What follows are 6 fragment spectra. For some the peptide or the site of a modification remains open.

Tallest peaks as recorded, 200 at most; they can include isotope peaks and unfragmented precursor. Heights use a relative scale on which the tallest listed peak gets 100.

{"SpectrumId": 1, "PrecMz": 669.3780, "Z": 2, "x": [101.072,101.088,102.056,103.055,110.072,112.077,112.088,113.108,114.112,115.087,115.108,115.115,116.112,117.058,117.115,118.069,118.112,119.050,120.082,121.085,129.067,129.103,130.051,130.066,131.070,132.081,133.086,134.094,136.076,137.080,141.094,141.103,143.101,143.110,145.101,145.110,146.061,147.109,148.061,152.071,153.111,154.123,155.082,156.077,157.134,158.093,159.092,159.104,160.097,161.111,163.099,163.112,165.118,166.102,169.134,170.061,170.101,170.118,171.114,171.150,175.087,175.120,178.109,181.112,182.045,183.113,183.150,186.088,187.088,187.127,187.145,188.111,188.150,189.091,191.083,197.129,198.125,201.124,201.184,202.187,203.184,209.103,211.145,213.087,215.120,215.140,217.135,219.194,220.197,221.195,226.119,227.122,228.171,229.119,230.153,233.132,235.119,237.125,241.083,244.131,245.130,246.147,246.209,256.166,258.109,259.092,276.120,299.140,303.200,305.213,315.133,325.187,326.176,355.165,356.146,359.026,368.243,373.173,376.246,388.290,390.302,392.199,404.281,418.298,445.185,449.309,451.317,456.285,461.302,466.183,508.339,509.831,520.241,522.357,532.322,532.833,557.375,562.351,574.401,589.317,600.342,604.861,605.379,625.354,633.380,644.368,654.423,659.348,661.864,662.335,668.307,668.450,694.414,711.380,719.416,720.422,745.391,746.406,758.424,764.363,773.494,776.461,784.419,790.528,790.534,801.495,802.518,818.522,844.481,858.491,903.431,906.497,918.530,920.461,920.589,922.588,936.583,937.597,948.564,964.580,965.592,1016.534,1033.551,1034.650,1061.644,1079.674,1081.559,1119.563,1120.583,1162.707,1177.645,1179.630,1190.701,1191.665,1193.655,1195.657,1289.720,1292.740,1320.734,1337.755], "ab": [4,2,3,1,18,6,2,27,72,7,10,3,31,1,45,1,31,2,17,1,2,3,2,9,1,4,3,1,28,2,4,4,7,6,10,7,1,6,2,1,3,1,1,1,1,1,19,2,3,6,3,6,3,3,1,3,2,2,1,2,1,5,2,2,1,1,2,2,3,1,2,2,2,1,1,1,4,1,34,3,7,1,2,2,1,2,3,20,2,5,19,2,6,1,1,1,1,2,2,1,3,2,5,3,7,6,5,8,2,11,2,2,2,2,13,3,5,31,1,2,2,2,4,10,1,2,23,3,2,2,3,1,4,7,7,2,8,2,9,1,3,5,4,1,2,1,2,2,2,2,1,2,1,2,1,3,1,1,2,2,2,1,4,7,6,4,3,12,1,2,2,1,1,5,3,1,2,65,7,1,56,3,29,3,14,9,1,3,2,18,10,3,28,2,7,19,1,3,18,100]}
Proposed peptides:
* [+304.2054]-IRPFFPQQ[+0.9840] (confidence 95%)
Theoretical neutral mass: 1336.7446 Da
Mass error: -2.4 ppm
Protein's organism: Homo sapiens
Precursor neutral mass: 1336.741 Da
Ions assigned: imm(Q) at 101.072 | imm(R-NH3) at 112.088 | reporter ion at 113.108 | reporter ion at 114.112 | reporter ion at 115.108 | reporter ion at 115.115 | reporter ion at 116.112 | reporter ion at 117.115 | reporter ion at 118.112 | y1-H2O+ at 130.051 | y1+ at 148.061 | y2-H2O+ at 258.109 | y2-NH3+ at 259.092 | y2+ at 276.120 | whole tag at 305.213 | y3-H2O+ at 355.165 | y3-NH3+ at 356.146 | y3+ at 373.173 | a1+ at 390.302 | internal PFF at 392.199 | b1+ at 418.298 | y4+ at 520.241 | b2-NH3+ at 557.375 | b2+ at 574.401 | b3-NH3+ at 654.423 | y6+ at 764.363 | a4+ at 790.528 | b4-NH3+ at 801.495 | b4+ at 818.522 | y7-NH3+ at 903.431 | y7+ at 920.461 | a5+ at 937.597 | b5-NH3+ at 948.564 | b5+ at 965.592 | a7+ at 1162.707 | b7+ at 1190.701 | precursor+ at 1337.755

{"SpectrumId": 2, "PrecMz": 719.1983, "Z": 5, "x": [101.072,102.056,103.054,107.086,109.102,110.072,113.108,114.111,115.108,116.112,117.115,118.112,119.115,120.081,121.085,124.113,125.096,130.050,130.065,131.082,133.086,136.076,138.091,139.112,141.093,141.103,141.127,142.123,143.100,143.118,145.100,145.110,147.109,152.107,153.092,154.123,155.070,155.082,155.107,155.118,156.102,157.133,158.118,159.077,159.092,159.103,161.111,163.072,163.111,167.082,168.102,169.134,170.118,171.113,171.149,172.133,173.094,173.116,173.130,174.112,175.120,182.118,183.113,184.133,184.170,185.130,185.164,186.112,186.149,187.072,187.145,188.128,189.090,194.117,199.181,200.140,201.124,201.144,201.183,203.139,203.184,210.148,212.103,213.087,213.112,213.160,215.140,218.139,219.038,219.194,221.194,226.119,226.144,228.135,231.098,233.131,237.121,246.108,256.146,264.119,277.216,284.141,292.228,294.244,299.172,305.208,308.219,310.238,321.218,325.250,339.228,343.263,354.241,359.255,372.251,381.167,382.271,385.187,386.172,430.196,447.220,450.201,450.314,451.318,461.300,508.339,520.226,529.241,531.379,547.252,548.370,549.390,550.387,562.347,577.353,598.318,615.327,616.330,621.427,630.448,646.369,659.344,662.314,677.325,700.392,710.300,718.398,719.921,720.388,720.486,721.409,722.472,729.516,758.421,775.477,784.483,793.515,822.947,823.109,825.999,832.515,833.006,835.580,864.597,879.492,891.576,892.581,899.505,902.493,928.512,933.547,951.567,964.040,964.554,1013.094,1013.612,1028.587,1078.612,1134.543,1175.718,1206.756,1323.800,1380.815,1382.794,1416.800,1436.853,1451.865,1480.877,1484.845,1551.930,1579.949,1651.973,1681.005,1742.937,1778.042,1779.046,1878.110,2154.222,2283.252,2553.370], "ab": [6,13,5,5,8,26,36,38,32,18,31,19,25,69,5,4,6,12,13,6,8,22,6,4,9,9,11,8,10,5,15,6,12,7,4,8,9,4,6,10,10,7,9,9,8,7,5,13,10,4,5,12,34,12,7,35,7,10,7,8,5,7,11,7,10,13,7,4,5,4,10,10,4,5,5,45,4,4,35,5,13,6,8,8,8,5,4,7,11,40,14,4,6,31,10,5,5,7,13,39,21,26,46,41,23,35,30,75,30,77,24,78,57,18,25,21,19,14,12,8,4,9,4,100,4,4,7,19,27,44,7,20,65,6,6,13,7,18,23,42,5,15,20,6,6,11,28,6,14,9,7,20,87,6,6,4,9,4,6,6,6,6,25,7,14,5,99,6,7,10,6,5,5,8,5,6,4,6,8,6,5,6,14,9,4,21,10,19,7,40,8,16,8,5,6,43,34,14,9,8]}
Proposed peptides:
* NLAVSQVVHK[+304.2054]AVLDVFEEGTEASAATAVK[+304.2054] (confidence 90%)
Theoretical neutral mass: 3590.9769 Da
Mass error: -6.1 ppm
Protein's organism: Homo sapiens
Precursor neutral mass: 3590.955 Da
Ions assigned: imm(Q) at 101.072 | imm(E) at 102.056 | imm(H) at 110.072 | reporter ion at 113.108 | reporter ion at 114.111 | reporter ion at 115.108 | reporter ion at 116.112 | reporter ion at 117.115 | reporter ion at 118.112 | reporter ion at 119.115 | a2+ at 200.140 | a2+ isotope at 201.144 | b2+ at 228.135 | b3+ at 299.172 | y1+ at 451.318 | y2+ at 550.387 | y3+ at 621.427 | y4+ at 722.472 | y5+ at 793.515 | b13++ at 832.515 | b16++ at 1013.094 | b10+ at 1380.815 | b11+ at 1451.865 | b14+ at 1779.046 | b15+ at 1878.110 | b17+ at 2154.222 | b18+ at 2283.252 | b21-NH3+ at 2553.370

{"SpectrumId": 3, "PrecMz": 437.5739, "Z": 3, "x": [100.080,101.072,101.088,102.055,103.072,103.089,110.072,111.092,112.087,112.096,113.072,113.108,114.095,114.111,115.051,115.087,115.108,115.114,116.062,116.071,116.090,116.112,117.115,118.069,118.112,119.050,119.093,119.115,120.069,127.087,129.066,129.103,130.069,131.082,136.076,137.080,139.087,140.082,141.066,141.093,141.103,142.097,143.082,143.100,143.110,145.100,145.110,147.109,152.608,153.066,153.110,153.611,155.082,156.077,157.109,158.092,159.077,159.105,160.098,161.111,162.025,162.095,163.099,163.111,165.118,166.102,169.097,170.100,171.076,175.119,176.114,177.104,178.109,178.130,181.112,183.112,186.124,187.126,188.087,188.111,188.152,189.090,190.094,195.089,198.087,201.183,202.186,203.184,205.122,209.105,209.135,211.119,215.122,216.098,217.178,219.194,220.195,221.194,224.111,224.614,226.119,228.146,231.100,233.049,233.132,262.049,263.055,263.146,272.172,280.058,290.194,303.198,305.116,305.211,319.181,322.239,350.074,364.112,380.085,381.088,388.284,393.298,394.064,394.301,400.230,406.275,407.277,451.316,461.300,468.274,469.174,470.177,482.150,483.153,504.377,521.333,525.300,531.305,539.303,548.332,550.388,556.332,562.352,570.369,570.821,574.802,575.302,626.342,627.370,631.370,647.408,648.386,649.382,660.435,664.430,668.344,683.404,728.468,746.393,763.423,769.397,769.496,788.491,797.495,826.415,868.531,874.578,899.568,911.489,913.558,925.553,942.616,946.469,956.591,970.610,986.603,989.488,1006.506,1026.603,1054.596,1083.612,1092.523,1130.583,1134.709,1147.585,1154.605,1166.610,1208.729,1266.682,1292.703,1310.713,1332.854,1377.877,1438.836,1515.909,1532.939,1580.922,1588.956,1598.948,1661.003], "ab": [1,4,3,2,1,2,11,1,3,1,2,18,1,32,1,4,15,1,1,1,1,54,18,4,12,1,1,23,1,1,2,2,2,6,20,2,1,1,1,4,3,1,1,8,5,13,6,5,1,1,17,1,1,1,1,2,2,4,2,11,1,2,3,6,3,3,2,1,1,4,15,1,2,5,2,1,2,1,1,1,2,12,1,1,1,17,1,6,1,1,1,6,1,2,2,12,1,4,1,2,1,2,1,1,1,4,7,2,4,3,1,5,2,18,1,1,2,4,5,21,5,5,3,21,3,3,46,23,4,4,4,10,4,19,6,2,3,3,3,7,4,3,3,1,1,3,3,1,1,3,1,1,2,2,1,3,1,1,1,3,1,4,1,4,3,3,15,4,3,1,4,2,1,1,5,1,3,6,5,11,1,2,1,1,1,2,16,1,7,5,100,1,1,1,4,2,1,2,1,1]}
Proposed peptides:
* [+304.2054]-YGTERQPR (confidence 90%)
Theoretical neutral mass: 1309.7046 Da
Mass error: -3.6 ppm
Protein's organism: Homo sapiens
Precursor neutral mass: 1309.700 Da
Ions assigned: imm(Q) at 101.072 | imm(E) at 102.055 | imm(R-NH3) at 112.087 | reporter ion at 113.108 | reporter ion at 114.111 | reporter ion at 115.108 | reporter ion at 115.114 | reporter ion at 116.112 | reporter ion at 117.115 | reporter ion at 118.112 | reporter ion at 119.115 | imm(Y) at 136.076 | imm(Y) isotope at 137.080 | y1-H2O+ at 157.109 | y1-NH3+ at 158.092 | y1+ at 175.119 | y2+ at 272.172 | whole tag at 305.211 | y3+ at 400.230 | b1+ at 468.274 | b2+ at 525.300 | y4-NH3+ at 539.303 | y4+ at 556.332 | b3+ at 626.342 | y5-NH3+ at 668.344 | y6-NH3+ at 769.397 | y7-NH3+ at 826.415 | b5+ at 911.489 | precursor+ at 1310.713

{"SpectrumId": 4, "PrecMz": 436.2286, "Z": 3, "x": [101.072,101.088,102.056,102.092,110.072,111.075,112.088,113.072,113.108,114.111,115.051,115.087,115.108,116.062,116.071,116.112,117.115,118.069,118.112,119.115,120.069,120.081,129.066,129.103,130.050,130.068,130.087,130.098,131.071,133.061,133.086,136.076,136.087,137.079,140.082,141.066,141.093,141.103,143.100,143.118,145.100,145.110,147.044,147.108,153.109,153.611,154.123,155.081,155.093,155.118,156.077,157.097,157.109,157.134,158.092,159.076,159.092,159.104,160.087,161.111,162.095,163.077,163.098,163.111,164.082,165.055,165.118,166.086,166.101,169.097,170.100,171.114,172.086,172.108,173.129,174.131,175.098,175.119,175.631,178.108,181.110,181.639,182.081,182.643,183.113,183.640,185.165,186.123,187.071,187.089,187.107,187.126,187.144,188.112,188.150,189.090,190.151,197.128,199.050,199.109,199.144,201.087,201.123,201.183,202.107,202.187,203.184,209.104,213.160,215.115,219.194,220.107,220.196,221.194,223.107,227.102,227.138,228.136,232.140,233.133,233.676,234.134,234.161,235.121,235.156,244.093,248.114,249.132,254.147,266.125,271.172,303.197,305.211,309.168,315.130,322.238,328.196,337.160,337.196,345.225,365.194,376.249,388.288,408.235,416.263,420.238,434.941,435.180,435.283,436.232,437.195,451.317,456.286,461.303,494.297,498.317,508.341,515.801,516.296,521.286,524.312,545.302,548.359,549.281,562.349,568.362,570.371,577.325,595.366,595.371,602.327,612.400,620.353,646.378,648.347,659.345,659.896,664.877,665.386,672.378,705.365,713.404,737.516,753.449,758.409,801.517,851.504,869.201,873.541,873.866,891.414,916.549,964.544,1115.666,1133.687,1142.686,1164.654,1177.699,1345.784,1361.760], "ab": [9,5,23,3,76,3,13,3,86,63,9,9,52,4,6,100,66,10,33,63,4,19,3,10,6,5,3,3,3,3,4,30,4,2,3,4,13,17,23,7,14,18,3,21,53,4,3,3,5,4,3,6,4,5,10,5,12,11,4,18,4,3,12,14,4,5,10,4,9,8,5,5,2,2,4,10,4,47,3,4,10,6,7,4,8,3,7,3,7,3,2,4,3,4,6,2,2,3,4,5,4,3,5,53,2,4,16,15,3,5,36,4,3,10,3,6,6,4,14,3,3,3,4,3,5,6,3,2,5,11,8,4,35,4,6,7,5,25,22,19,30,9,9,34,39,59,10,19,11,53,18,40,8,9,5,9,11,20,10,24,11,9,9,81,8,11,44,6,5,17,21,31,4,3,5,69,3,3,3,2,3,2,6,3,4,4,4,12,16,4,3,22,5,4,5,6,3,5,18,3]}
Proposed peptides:
* [+304.2054]-DEVGGEALGR (confidence 90%)
Theoretical neutral mass: 1305.6831 Da
Mass error: -14.7 ppm
Precursor neutral mass: 1305.664 Da
Ions assigned: imm(E) at 102.056 | imm(R-NH3) at 112.088 | reporter ion at 113.108 | reporter ion at 114.111 | reporter ion at 115.108 | reporter ion at 116.112 | reporter ion at 117.115 | reporter ion at 118.112 | reporter ion at 119.115 | y1-H2O+ at 157.109 | y1-NH3+ at 158.092 | y1+ at 175.119 | y2-NH3+ at 215.115 | y2+ at 232.140 | internal GGE at 244.093 | whole tag at 305.211 | internal GGEA at 315.130 | y3-NH3+ at 328.196 | y3+ at 345.225 | y4+ at 416.263 | b1+ at 420.238 | precursor+++ at 436.232 | a2+ at 521.286 | y5+ at 545.302 | b2+ at 549.281 | y6+ at 602.327 | a3+ at 620.353 | b3+ at 648.347 | y7+ at 659.345 | b4+ at 705.365 | y8+ at 758.409

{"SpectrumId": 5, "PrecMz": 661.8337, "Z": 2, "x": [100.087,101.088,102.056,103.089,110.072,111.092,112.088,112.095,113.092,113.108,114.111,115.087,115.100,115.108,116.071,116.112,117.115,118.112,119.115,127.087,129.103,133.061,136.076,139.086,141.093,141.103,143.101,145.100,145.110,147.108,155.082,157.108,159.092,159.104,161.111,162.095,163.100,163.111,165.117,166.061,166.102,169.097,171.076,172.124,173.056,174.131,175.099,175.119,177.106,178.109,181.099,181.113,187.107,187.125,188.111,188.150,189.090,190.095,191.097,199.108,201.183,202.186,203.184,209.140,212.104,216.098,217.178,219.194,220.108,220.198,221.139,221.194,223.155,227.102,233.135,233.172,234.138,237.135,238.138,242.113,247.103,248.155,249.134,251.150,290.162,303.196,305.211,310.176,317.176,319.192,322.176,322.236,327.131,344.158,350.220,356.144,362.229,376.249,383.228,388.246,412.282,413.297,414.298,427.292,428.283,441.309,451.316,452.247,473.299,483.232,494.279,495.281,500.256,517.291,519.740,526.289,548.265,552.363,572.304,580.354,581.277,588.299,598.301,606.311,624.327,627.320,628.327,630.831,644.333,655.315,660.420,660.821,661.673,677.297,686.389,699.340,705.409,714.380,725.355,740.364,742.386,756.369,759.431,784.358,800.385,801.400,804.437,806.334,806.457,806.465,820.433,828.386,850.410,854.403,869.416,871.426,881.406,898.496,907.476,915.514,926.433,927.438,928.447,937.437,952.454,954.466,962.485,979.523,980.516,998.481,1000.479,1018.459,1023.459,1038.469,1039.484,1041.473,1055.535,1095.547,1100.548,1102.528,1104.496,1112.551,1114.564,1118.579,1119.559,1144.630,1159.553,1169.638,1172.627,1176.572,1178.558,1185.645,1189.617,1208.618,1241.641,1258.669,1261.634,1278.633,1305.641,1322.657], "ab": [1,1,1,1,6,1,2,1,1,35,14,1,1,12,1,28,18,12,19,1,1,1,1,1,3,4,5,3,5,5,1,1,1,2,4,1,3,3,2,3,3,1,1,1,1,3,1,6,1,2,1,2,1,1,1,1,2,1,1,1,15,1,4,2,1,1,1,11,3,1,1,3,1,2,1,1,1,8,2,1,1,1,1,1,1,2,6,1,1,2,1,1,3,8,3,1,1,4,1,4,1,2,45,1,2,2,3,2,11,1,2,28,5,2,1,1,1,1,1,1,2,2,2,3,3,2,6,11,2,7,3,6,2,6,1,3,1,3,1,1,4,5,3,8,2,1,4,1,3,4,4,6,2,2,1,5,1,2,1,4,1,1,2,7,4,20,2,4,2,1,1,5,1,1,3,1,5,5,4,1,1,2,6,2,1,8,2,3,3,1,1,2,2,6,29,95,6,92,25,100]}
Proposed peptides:
* [+304.2054]-M[+15.9949]ELERPGGN (confidence 45%)
Precursor neutral mass: 1321.653 Da
Ions assigned: imm(E) at 102.056 | imm(R-NH3) at 112.088 | reporter ion at 113.108 | reporter ion at 114.111 | reporter ion at 115.108 | reporter ion at 116.112 | reporter ion at 117.115 | reporter ion at 118.112 | reporter ion at 119.115 | y1+ at 133.061 | y2-NH3+ at 173.056 | y3+ at 247.103 | whole tag at 305.211 | y4-NH3+ at 327.131 | y4+ at 344.158 | b1+ at 452.247 | y5-NH3+ at 483.232 | y5+ at 500.256 | b2-CH4SO+ at 517.291 | y7-NH3+ at 725.355 | y7+ at 742.386 | y8-NH3+ at 854.403 | y8+ at 871.426 | b5-NH3+ at 962.485 | b5+ at 979.523

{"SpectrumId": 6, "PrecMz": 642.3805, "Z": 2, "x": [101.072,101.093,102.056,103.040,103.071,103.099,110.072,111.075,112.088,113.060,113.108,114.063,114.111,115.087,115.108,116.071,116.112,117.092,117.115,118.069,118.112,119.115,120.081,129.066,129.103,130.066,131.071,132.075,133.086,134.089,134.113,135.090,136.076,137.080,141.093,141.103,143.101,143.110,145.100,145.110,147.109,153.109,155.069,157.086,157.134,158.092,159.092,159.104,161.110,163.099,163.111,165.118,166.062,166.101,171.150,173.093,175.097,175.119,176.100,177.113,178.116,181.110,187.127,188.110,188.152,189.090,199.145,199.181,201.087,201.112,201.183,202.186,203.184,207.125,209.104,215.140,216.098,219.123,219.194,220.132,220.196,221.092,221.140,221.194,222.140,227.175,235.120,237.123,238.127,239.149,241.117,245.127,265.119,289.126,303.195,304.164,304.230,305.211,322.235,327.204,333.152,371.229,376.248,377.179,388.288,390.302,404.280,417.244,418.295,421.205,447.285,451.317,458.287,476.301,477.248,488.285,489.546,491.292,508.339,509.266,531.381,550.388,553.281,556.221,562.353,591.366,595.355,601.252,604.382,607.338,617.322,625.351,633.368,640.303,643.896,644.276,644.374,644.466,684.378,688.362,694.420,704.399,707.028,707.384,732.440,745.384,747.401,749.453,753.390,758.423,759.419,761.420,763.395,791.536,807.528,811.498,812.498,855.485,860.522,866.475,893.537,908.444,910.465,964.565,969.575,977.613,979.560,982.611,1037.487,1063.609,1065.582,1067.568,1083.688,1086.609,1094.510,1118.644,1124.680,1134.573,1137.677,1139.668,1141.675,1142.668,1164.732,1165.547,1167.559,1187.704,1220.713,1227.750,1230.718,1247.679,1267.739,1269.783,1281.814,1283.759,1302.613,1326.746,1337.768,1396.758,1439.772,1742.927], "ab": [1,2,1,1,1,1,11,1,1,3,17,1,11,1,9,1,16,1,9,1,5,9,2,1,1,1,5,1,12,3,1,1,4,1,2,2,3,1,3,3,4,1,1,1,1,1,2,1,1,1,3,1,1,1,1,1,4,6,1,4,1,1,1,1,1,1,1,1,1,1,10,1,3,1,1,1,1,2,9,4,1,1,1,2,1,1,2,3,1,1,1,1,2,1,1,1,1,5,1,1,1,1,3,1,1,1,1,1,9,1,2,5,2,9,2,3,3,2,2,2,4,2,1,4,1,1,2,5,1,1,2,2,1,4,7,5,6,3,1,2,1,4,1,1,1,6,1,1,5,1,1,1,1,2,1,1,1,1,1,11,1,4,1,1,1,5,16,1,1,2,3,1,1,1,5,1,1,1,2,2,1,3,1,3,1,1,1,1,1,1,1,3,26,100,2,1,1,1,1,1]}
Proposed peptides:
* [+304.2054]-LLLSYGASR (confidence 55%)
* [+304.2054]-LLIYGASSR (confidence 5%)
Precursor neutral mass: 1282.746 Da
Ions assigned for the first candidate: imm(R-NH3) at 112.088 | reporter ion at 113.108 | reporter ion at 114.111 | reporter ion at 115.108 | reporter ion at 116.112 | reporter ion at 117.115 | reporter ion at 118.112 | reporter ion at 119.115 | imm(Y) at 136.076 | imm(Y) isotope at 137.080 | y1-NH3+ at 158.092 | y1+ at 175.119 | y2-NH3+ at 245.127 | whole tag at 305.211 | a1+ at 390.302 | b1+ at 418.295 | b2+ at 531.381 | y6+ at 640.303 | b3+ at 644.466 | y7+ at 753.390 | y8+ at 866.475 | precursor+ at 1283.759

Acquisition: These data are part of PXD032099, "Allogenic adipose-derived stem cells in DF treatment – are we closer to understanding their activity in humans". The sample comes from Homo sapiens. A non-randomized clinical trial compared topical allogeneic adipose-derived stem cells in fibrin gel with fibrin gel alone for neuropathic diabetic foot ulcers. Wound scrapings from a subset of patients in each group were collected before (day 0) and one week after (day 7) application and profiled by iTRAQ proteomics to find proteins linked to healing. The sample was digested using trypsin. Acquired on Q Exactive. Where isotope peaks gave a fragment's charge, it was converted to its singly charged m/z.